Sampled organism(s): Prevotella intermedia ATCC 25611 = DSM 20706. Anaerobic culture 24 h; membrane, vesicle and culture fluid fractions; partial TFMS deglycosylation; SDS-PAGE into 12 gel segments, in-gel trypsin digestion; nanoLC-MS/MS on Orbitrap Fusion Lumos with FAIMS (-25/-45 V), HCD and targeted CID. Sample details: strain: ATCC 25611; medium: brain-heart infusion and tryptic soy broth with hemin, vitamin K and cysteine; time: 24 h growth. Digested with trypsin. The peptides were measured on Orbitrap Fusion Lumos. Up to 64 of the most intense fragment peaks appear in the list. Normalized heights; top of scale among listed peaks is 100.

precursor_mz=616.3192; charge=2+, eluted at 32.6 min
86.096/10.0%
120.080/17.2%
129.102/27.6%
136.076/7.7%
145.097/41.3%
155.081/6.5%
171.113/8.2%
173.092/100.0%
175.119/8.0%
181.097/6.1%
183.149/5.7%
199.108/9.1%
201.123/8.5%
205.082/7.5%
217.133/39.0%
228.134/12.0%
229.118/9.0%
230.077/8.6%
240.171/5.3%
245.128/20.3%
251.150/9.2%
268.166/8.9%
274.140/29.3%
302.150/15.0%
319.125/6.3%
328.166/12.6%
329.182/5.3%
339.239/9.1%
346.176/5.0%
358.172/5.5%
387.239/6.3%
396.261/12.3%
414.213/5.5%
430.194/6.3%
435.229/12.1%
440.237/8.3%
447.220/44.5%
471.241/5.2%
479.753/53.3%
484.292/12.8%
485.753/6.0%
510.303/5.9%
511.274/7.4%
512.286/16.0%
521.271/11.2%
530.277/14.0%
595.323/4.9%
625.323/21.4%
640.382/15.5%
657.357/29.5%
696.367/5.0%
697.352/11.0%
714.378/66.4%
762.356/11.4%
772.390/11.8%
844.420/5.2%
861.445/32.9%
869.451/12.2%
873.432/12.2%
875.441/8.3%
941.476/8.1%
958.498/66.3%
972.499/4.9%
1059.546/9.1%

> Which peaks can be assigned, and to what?
173.092 b_2, 714.378 y_7, 958.498 y_9, 479.753 y_9(2+), 447.220 y_4, 145.097 a_2, 217.133 int. PF-CO, 861.445 y_8, 657.357 y_6, 274.140 b_3, 245.128 int. PF, 120.080 F immonium, 512.286 int. PFGPI, 640.382 int. PFGPIK, 302.150 int. PFG, 530.277 y_10(2+), 328.166 int. TPF-H2O, 396.261 int. GPIK, 521.271 y_10-H2O(2+), 697.352 y_7-NH3, 86.096 L/I immonium, 199.108 int. TP, 339.239 int. PIK, 1059.546 y_10, 268.166 int. GPI, 230.077 int. ND, 171.113 int. TP-CO, 941.476 y_9-NH3, 205.082 y_2, 155.081 b_2-H2O, 319.125 y_3, 430.194 y_4-NH3, 181.097 int. TP-H2O, 358.172 int. KND, 329.182 y_6(2+), 844.420 y_8-NH3, 471.241 y_9-NH3(2+), 696.367 y_7-H2O, 346.176 int. TPF

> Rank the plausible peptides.
TATPFGPIKNDA
Estimated probability: 0.99
Next best: -
Further peaks fit a co-eluting peptide: LHYYQGLVTFNAGAHR (3+), giving 175.119 y_1, 251.150 b_2, 414.213 b_3, 440.237 y_4, 511.274 y_5, 762.356 b_6, 772.390 y_7, 873.432 y_8, 875.441 b_7, 972.499 y_9